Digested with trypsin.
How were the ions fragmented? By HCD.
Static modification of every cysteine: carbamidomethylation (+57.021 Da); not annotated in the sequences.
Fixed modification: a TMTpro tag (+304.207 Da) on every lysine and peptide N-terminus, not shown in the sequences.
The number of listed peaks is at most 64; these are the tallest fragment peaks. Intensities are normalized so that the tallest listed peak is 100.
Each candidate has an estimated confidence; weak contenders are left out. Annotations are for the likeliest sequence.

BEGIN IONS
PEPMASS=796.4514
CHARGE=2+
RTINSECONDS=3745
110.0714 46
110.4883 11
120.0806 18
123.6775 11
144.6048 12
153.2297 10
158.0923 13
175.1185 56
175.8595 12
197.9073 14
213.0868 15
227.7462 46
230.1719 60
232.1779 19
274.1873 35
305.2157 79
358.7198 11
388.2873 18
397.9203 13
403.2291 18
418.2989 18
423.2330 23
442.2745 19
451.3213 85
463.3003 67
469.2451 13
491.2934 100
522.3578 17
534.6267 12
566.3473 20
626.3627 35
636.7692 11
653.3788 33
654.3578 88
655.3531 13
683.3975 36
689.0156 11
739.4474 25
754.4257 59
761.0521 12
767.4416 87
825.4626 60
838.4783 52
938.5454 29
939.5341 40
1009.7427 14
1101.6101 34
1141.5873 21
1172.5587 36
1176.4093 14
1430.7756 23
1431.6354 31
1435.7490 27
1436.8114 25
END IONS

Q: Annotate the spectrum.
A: 451.3213 = y1+ +K; 566.3473 = y2+ +D; 653.3788 = y3+ +S; 754.4257 = y4+ +T; 825.4626 = y5+ +A; 938.5454 = y6+ +L; 1101.6101 = y7+ +Y; 491.2934 = b1+ +W; 654.3578 = b2+ +Y; 767.4416 = b3+ +L; 838.4783 = b4+ +A; 939.5341 = b5+ +T; 1141.5873 = b7+ +SD; 463.3003 = a1+; 626.3627 = a2+; 739.4474 = a3+; 305.2157 = whole tag

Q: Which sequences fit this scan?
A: WYLATSDK
P(correct): 0.99
Other candidates: none